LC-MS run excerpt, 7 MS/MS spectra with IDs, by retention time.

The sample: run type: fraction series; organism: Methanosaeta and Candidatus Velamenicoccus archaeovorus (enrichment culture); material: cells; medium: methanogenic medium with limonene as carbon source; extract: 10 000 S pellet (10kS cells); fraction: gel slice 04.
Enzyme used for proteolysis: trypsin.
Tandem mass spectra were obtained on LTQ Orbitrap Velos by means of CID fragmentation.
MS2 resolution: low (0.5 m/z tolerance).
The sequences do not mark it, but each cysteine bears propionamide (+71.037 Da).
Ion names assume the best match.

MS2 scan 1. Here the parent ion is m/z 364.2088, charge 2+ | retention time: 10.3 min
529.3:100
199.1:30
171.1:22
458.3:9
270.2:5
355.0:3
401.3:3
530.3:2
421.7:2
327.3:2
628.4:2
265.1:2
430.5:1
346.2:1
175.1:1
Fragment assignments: {"y1": 175.1, "y3": 401.3, "y4": 458.3, "y5": 529.3, "b2": 199.1, "b3": 270.2, "b4": 327.3, "a2": 171.1, "y5 iso1": 530.3}
Sequences that fit:
#1 VVAGPER - very high
Error: +0.8 ppm | Share of listed intensity explained: 94% | Bonds covered: 4 of 6

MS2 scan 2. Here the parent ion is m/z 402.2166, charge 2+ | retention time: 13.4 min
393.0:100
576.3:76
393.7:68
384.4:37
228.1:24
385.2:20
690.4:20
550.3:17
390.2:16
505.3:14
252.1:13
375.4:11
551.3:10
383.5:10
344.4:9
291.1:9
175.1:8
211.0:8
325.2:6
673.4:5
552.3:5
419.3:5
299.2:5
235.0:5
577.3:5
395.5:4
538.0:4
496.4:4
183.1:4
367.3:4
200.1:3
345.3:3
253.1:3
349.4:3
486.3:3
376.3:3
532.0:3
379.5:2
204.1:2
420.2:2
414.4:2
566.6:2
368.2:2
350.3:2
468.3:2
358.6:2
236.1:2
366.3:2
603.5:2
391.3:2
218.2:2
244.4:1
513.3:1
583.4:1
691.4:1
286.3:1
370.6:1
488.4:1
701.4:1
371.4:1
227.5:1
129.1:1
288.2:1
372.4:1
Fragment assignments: {"y2": 204.1, "y3": 291.1, "y4": 390.2, "y5": 505.3, "y6": 576.3, "y7": 690.4, "b2": 228.1, "b3": 299.2, "y7-NH3": 673.4, "b2-NH3": 211.0, "a2": 200.1, "precursor-H2O^2": 393.0, "y4 iso1": 391.3, "y6 iso1": 577.3, "y7 iso1": 691.4}
Sequences that fit:
#1 LNADVSGK - very high
Error: +0.2 ppm | Share of listed intensity explained: 49% | Bonds covered: 6 of 7

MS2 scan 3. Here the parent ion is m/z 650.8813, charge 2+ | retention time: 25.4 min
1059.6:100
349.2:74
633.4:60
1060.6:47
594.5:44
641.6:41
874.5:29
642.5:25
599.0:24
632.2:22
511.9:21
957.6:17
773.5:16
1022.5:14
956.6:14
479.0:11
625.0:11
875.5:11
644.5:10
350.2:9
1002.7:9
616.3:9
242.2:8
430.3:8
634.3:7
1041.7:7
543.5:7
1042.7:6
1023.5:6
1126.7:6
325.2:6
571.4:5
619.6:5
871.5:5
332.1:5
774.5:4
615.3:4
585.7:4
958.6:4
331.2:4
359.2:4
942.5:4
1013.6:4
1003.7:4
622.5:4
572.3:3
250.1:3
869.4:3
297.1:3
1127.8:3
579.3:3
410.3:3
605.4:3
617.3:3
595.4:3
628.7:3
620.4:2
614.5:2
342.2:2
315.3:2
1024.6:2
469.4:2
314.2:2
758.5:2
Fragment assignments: {"y3": 359.2, "y4": 430.3, "y5": 543.5, "y6": 644.5, "y7": 773.5, "y8": 874.5, "y9": 1002.7, "y10": 1059.6, "y11^2": 594.5, "b2": 242.2, "b7": 758.5, "b8": 871.5, "b9": 942.5, "b10": 1013.6, "b11": 1126.7, "y3-NH3": 342.2, "y10-H2O": 1041.7, "b4-NH3": 410.3, "precursor-H2O^2": 641.6, "y7 iso1": 774.5, "y8 iso1": 875.5, "y9 iso1": 1003.7, "y10 iso1": 1060.6, "b11 iso1": 1127.8}
Sequences that fit:
#1 LKGQTETLAAIR - very high
Error: -2.3 ppm | Share of listed intensity explained: 48% | Bonds covered: 11 of 11

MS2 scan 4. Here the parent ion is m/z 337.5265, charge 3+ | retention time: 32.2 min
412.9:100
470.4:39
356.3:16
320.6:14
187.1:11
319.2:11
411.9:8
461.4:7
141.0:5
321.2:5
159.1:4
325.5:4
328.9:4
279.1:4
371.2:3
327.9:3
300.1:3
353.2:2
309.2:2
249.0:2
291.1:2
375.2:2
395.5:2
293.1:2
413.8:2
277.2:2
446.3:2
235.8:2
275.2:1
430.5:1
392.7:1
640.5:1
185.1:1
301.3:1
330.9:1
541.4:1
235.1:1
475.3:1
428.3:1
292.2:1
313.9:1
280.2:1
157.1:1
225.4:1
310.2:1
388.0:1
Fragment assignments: {"y7^2": 356.3, "y8^2": 412.9, "b2": 187.1, "b3": 300.1, "y9-H2O^2": 461.4, "a2": 159.1, "y6^2 or b7^2": 320.6, "y9^2 or y4": 470.4}
Sequences that fit:
#1 ADLAGLVSHK - very high
Error: +2.0 ppm | Share of listed intensity explained: 68% | Bonds covered: 2 of 9

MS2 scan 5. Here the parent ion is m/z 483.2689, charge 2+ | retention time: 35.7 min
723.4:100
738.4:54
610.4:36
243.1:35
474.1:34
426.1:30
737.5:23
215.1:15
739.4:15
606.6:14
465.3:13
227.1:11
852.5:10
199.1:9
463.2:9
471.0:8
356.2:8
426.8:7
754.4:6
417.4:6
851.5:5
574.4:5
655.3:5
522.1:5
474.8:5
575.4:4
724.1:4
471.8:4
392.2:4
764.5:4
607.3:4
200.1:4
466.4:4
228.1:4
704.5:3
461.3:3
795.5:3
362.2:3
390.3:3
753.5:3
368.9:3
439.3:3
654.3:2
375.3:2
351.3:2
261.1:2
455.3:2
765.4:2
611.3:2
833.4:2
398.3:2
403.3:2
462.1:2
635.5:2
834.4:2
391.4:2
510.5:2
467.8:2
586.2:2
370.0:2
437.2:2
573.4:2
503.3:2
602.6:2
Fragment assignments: {"y4": 392.2, "y5": 463.2, "y6": 610.4, "y7": 723.4, "y7^2": 362.2, "y8": 852.5, "y8^2": 426.8, "b2": 243.1, "b3": 356.2, "b4": 503.3, "b5": 574.4, "y4-NH3": 375.3, "a2": 215.1, "precursor-H2O^2": 474.1, "y6 iso1": 611.3}
Sequences that fit:
#1 IEIFASSAK - very high
Error: +0.3 ppm | Share of listed intensity explained: 48% | Bonds covered: 5 of 8

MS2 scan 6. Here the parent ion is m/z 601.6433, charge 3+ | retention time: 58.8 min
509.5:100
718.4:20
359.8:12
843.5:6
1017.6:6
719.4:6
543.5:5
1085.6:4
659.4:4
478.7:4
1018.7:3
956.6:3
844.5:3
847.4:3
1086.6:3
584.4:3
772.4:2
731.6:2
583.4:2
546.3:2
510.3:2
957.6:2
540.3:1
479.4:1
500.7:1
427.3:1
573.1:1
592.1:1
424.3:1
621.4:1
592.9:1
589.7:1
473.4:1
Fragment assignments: {"y7": 718.4, "y7^2": 359.8, "y8": 847.4, "b6": 659.4, "b7": 772.4, "b8": 843.5, "b9": 956.6, "b9^2": 478.7, "b10": 1085.6, "b10^2": 543.5, "y7 iso1": 719.4, "b8 iso1": 844.5, "b9 iso1": 957.6, "b10 iso1": 1086.6}
Sequences that fit:
#1 GPVYEILAIEPGDSSQK - high
Error: -1.0 ppm | Share of listed intensity explained: 36% | Bonds covered: 5 of 16

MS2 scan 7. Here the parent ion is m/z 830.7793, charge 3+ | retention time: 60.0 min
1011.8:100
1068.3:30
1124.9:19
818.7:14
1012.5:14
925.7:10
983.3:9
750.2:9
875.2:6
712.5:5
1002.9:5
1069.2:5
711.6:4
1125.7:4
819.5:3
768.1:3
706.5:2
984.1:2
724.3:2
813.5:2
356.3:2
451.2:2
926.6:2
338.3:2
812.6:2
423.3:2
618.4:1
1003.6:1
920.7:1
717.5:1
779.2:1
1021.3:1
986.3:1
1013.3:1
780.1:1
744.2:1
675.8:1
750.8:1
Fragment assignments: {"y13^2": 711.6, "y14^2": 768.1, "y15^2": 818.7, "y16^2": 875.2, "y17^2": 925.7, "y18^2": 983.3, "y19^2": 1011.8, "y20^2": 1068.3, "y20^3": 712.5, "y21^2": 1124.9, "y21^3": 750.2, "y20-H2O^3": 706.5}
Sequences that fit:
#1 EILIGDTITLADHPAQQPLPGYK - very high
Error: -0.2 ppm | Share of listed intensity explained: 78% | Bonds covered: 9 of 22